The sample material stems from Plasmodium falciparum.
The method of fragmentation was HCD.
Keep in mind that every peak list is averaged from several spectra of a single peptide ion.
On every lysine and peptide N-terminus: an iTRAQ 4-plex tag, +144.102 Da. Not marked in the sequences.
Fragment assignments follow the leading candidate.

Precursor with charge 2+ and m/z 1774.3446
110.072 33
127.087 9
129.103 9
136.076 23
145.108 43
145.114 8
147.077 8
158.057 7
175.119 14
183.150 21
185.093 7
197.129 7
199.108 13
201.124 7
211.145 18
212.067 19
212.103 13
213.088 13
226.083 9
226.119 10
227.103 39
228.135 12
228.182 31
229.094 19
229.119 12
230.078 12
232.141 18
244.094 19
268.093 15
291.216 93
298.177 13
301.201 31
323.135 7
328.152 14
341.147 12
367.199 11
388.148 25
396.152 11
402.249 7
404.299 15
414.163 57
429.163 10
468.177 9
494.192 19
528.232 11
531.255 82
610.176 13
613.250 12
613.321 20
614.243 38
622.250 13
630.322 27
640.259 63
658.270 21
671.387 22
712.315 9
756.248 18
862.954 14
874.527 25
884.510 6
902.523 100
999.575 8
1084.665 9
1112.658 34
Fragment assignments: 147.08 (y1 +Q), 756.25 (y6), 232.14 (b1 +S), 531.26 (b4 +PSD), 630.32 (b5 +V), 902.52 (b6 +K), 999.58 (b7 +P), 1112.66 (b8 +L), 244.09 (y2-H2O), 658.27 (y6-H3PO4), 884.51 (b6-H2O), 301.20 (a2), 874.53 (a6), 1084.67 (a8), 298.18 (internal LPS), 323.14 (internal ENP-H2O), 328.15 (internal PET), 341.15 (internal ENP), 429.16 (internal PDTD), 528.23 (internal PDTDV), 610.18 (internal PETS[Phospho]D), 613.25 (internal PSPDTD), 613.32 (internal PLSSVE), 671.39 (internal PSDVK), 145.11 (intact tag)
Candidates:
#1 SPSDVKPLPSPDTDVPLSSVEIENPETS[Phospho]DQ 0.45
#2 SPSDVKPLPSPDTDVPLSSVEIENPET[Phospho]SDQ 0.40